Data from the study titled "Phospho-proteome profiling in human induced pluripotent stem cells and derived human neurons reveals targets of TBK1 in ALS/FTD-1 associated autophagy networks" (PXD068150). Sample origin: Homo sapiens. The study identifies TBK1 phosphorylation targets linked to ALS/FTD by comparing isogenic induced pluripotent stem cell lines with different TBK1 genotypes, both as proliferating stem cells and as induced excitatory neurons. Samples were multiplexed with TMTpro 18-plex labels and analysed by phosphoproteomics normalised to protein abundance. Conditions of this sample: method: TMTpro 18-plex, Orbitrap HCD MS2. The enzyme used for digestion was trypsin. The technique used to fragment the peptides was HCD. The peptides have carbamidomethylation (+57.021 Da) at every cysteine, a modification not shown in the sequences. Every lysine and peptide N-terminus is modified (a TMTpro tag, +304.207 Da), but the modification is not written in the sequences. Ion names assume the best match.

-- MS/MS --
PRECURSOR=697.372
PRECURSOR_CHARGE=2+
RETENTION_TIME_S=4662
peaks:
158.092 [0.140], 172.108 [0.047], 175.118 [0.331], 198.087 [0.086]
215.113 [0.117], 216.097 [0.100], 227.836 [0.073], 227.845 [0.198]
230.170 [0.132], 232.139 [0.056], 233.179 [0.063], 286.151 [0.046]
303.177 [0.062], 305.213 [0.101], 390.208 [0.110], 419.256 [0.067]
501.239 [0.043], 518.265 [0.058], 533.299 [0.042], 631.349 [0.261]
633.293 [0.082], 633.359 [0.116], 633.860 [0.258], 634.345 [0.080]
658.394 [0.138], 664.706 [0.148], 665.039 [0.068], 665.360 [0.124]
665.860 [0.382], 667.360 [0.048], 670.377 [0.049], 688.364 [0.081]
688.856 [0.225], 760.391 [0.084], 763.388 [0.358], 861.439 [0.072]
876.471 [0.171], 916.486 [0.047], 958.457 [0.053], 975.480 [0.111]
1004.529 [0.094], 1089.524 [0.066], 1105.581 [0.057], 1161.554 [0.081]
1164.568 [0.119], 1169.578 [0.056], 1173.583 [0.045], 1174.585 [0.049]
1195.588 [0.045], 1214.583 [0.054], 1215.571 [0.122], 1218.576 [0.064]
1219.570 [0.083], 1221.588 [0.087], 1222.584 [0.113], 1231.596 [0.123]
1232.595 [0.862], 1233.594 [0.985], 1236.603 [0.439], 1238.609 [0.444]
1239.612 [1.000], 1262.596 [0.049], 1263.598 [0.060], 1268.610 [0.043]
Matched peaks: 175.118 y(1), 232.139 y(2), 303.177 y(3), 390.208 y(4), 518.265 y(5), 631.349 y(6), 760.391 y(7), 861.439 y(8), 975.480 y(9), 419.256 b(1), 533.299 b(2), 634.345 b(3), 763.388 b(4), 876.471 b(5), 1004.529 b(6), 158.092 y(1)-NH3, 215.113 y(2)-NH3, 286.151 y(3)-NH3, 501.239 y(5)-NH3, 958.457 y(9)-NH3, 688.364 prec-H2O²⁺, 688.856 prec-NH3²⁺, 198.087 internal SAG-H2O, 216.097 internal SAG, 305.213 intact tag
Proposed peptide: NNTEIQSAGR
Confidence: firm
Competing matches: none
Modifications: only the fixed ones
Formula: C50[13C]7H97N17[15N]2O21
Calculated monoisotopic mass: 1392.7282 Da
Share of listed intensity explained: 30%
Backbone bonds with an ion: 9 of 9
Source protein: Zinc finger protein ZPR1 (ZPR1, O75312)
Cleavage: one end was not made by the enzyme
Order not shown by the fragments: none